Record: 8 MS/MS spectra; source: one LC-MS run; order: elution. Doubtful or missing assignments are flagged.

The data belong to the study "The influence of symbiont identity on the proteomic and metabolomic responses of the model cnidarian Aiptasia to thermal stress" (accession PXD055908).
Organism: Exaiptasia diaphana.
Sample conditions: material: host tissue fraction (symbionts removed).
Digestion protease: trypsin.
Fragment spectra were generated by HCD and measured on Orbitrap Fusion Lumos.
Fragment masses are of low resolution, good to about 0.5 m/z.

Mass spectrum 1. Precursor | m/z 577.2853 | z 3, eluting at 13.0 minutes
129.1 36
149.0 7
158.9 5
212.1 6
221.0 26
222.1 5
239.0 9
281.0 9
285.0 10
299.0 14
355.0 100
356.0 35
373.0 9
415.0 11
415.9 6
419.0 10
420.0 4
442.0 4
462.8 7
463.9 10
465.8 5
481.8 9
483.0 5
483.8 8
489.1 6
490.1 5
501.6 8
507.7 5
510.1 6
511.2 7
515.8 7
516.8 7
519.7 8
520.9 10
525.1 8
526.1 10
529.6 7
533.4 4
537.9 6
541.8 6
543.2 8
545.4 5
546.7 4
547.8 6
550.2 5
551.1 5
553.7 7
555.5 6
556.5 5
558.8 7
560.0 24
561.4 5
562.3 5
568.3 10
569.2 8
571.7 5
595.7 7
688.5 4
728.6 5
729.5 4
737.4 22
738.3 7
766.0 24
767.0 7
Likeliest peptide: unassigned
Precursor neutral mass: 1728.834 Da

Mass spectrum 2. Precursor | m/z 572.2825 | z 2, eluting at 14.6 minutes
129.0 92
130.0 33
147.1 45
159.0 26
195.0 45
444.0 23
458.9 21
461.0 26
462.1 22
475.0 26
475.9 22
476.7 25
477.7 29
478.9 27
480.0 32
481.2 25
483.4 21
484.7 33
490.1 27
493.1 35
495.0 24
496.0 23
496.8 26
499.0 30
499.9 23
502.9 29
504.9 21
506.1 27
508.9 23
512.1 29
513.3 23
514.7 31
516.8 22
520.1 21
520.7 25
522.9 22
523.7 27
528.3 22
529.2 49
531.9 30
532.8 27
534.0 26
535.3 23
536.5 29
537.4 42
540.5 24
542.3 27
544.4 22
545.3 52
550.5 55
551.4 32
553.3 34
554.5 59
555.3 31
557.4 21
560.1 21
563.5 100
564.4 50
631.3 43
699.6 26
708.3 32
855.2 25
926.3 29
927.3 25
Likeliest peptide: ANH[+57.0215]EAFAGAAK (prob. 0.50); ANHE[+57.0215]AFAGAAK (prob. 0.10)
Precursor neutral mass: 1142.550 Da
Labelled peaks, assuming the first:
129.0: y1-H2O+
147.1: y1+
480.0: y9++
563.5: p-H2O++
855.2: b8+
926.3: b9+

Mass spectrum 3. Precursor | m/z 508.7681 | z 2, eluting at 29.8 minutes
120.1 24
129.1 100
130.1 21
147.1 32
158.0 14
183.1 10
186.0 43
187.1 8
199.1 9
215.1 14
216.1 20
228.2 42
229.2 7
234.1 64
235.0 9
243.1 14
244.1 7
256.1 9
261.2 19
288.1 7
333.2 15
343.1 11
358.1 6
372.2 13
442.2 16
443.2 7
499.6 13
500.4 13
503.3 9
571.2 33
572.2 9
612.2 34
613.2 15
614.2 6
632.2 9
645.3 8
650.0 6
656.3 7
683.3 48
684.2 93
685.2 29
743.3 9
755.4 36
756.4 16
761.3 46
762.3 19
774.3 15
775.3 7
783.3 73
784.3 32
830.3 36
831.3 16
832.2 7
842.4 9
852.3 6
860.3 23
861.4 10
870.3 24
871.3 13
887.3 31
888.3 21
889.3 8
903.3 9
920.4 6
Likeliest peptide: [+57.0215]-VVEELENK (prob. 0.85)
Formula: C43H73N11O17
Precursor error: +3.0 ppm
Precursor neutral mass: 1015.522 Da
Labelled peaks:
129.1: a1+
147.1: y1+
228.2: a2+
243.1: y2-H2O+
256.1: b2+
261.2: y2+
372.2: y3-H2O+ or y6-H2O++
499.6: p-H2O++
503.3: y4+
632.2: y5+
743.3: y6-H2O+
761.3: y6+
762.3: y6+ isotope
842.4: y7-H2O+ or a7+
852.3: b7-H2O+
860.3: y7+
861.4: y7+ isotope
870.3: b7+
871.3: b7+ isotope

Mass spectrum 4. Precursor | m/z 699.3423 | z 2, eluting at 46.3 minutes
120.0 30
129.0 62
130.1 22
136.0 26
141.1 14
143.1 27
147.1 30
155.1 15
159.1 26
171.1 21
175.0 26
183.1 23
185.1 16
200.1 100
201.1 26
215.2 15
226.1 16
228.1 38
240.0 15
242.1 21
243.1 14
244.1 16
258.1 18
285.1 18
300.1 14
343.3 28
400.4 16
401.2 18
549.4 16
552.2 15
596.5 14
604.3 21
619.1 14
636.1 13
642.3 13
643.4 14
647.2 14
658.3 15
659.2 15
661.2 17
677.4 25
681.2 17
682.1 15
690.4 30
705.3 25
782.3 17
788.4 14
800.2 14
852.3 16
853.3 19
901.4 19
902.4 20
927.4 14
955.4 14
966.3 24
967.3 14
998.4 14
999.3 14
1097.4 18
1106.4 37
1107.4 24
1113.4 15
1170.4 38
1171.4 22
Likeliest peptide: NIGFNM[+15.9949]TGTLE[+57.0215]K (prob. 0.50)
Precursor neutral mass: 1396.670 Da
Labelled peaks:
120.0: Imm-F
129.0: y1-H2O+
147.1: y1+
200.1: a2+
228.1: b2+
285.1: b3+
604.3: y5+
642.3: y11++
690.4: p-H2O++
705.3: y6+
852.3: y7+
966.3: y8+
967.3: y8+ isotope
1113.4: y9+
1170.4: y10+
1171.4: y10+ isotope

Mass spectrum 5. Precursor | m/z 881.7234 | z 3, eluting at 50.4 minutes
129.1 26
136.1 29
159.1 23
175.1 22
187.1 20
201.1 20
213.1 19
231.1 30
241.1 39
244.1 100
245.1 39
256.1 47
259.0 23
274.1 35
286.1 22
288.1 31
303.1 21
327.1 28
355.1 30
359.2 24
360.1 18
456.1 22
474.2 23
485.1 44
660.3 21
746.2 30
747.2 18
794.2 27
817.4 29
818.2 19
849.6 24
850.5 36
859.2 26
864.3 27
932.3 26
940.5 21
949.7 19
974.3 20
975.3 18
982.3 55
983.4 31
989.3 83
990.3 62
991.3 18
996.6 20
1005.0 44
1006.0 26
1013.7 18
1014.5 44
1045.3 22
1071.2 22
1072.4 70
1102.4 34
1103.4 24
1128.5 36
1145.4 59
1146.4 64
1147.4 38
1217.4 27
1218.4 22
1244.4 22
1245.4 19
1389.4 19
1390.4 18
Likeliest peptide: EEEDIEETGHTQVYTSNTFEQR with an M+1 precursor (prob. 0.95)
Formula: C110H164N30O46
Precursor neutral mass: 2642.148 Da (M+1 peak)
Labelled peaks:
136.1: Imm-Y
175.1: y1+
231.1: a2+
241.1: b2-H2O+
259.0: b2+
286.1: y2-NH3+
303.1: y2+
485.1: b4-H2O+
794.2: y6+
864.3: y7-NH3+
940.5: y16-H2O++
949.7: y16++
982.3: y8+
983.4: y8+ isotope
1128.5: y19++
1145.4: y9+
1244.4: y10+
1245.4: y10+ isotope

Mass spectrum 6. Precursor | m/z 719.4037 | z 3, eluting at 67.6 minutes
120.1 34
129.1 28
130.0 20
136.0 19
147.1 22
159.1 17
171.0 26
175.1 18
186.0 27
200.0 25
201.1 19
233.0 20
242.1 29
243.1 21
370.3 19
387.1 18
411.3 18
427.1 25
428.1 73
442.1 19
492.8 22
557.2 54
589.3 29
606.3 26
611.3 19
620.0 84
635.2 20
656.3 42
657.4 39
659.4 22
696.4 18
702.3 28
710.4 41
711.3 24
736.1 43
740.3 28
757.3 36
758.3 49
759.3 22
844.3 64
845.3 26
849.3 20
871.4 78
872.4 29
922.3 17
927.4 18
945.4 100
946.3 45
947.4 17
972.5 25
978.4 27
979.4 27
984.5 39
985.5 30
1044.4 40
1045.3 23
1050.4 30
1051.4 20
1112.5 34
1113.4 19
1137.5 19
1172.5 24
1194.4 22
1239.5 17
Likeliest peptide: KIAAD[+57.0215]TTLLQVTSTVEPVGR (prob. 0.40); [+57.0215]-KIAADTTLLQVTSTVEPVGR (prob. 0.25); K[+57.0215]IAADTTLLQVTSTVEPVGR (prob. 0.05)
Precursor neutral mass: 2155.189 Da
Labelled peaks, assuming the first:
175.1: y1+
242.1: b2+
428.1: y4+
492.8: b9++
557.2: y5+
606.3: b11++
656.3: y6+
740.3: b7-H2O+ or y7-NH3+
757.3: y7+
758.3: b7+
759.3: b7+ isotope
844.3: y8+
845.3: y8+ isotope
871.4: b8+
872.4: b8+ isotope
922.3: y17++
927.4: y9-H2O+
945.4: y9+
946.3: y9+ isotope
984.5: b9+
985.5: b9+ isotope
1044.4: y10+
1045.3: y10+ isotope
1112.5: b10+
1113.4: b10+ isotope
1172.5: y11+

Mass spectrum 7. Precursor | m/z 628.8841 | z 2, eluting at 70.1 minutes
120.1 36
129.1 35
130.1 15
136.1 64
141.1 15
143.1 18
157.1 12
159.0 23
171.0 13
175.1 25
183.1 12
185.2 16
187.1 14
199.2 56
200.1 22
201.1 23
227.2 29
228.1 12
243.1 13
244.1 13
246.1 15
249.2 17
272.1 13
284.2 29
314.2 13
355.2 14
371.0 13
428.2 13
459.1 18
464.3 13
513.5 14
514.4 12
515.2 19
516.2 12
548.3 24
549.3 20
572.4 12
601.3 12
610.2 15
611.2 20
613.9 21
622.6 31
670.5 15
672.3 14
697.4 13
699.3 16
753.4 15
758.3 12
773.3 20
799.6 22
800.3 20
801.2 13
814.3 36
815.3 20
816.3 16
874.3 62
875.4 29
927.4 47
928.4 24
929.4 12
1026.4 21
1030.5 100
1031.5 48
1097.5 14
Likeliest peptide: ILGVTTLD[+57.0215]IVR (prob. 0.70)
Precursor neutral mass: 1255.754 Da
Labelled peaks:
157.1: y1-H2O+
175.1: y1+
199.2: a2+
227.2: b2+
284.2: b3+
355.2: a4+
572.4: y10++
670.5: a7+
672.3: y5+
773.3: y6+
874.3: y7+
875.4: y7+ isotope
1030.5: y9+
1031.5: y9+ isotope

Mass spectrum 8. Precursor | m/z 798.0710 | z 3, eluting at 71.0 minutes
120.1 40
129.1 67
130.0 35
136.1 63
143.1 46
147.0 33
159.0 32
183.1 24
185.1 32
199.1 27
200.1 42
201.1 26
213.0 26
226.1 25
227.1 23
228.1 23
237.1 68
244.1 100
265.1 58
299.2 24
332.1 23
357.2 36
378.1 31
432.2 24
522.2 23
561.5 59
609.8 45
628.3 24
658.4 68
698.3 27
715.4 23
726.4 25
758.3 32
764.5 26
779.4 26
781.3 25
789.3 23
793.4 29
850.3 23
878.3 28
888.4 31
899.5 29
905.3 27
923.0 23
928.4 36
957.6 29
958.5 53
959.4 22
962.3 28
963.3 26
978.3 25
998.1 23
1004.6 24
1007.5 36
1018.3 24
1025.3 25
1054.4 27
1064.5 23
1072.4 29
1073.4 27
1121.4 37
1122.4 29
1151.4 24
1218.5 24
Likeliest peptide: EWIASM[+15.9949]GATLPPPPTPEENIPK with an M+1 precursor (prob. 0.90)
Formula: C108H167N25O34S
Precursor neutral mass: 2391.191 Da (M+1 peak)
Labelled peaks:
129.1: y1-H2O+
147.0: y1+
159.0: Imm-W
226.1: y2-H2O+
244.1: y2+
357.2: y3+
561.5: y10++
609.8: y11++
658.4: y12++
1018.3: b19++
1121.4: y10+
1122.4: y10+ isotope
1218.5: y11+